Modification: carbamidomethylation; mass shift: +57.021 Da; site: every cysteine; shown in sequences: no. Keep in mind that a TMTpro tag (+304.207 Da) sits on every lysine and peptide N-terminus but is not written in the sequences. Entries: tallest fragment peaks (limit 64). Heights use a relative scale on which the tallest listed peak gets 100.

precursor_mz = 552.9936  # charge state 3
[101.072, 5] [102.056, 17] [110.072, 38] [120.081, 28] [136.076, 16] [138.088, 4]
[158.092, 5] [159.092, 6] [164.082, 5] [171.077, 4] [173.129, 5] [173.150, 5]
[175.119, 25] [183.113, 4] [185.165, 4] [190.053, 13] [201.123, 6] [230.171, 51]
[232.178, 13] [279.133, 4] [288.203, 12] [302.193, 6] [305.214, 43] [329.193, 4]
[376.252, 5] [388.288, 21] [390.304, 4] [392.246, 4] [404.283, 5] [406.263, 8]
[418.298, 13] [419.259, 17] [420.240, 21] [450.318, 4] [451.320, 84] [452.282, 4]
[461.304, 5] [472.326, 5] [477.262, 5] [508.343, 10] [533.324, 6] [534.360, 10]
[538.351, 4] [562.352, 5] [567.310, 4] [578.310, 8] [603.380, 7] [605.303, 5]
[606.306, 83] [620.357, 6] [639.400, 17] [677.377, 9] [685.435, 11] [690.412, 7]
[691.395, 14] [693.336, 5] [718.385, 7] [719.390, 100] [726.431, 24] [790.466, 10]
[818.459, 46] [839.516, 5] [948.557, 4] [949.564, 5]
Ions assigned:
mz,ion
451.320,y1 +K
639.400,y3 +ST
726.431,y4 +S
839.516,y5 +I
420.240,b1 +D
477.262,b2 +G
606.306,b3 +E
719.390,b4 +L
818.459,b5 +V
534.360,y2-18
392.246,a1
578.310,a3
691.395,a4
790.466,a5
173.129,int IS-28
183.113,int IS-18
201.123,int IS
102.056,imm(E)
305.214,tag ion
Candidate sequences: {"DGELVISSTK": "near certain, 99%"}
PTMs: only the fixed ones
Molecular formula: C60[13C]14H127N13[15N]4O24
Mass error: -0.1 ppm
Share of listed intensity explained: 54%
Order taken from the database: S8-T9

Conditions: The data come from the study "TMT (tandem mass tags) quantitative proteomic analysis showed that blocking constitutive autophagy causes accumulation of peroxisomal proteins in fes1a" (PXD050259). The sample was sourced from Arabidopsis thaliana. Sample conditions: material: seedlings; medium: MS solid medium. The digest was prepared with trypsin. The spectra come from Q Exactive HF, and fragmentation was by HCD.